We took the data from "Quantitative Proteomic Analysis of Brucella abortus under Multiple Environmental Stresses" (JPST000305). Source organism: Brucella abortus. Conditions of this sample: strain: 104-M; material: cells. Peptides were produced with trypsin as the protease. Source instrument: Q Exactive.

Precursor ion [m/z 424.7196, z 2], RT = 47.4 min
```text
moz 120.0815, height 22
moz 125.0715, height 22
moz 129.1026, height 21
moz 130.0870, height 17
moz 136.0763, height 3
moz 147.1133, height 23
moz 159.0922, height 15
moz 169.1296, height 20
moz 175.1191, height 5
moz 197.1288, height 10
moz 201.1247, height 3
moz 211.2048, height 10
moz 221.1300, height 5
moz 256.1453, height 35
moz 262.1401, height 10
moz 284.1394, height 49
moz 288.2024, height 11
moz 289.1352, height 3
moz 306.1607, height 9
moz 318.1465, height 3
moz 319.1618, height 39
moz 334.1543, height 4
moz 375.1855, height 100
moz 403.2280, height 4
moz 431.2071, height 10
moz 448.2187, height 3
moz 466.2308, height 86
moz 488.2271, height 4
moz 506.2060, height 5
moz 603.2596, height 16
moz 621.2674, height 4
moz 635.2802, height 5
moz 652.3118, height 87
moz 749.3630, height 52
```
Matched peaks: y1 +K 147.1133, y2 +D 262.1401, y3 +G 319.1618, y4 +F 466.2308, y5 +W 652.3118, y6 +P 749.3630, y6^2 375.1855, b2 +VP 197.1288, y1-H2O 129.1026, y1-NH3 130.0870, y4-H2O 448.2187, y5-NH3 635.2802, y5-NH3^2 318.1465, int(PW-CO) 256.1453, int(PW) 284.1394, int(WF-CO) 306.1607, int(WF) 334.1543, int(PWF) 431.2071, int(PWFG) 488.2271, int(WFGD) 506.2060, int(PWFGD) 603.2596, Imm-F 120.0815, Imm-W 159.0922
Potential peptides:
#1 VPWFGDK, 99%
PTMs: none
Calculated mass: 847.4228 Da
Precursor mass error: +2.1 ppm
Matched intensity: 88%
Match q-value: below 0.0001
Protein's organism: Brucella abortus
Neutral mass: 847.425 Da
Stretches of unproven order: none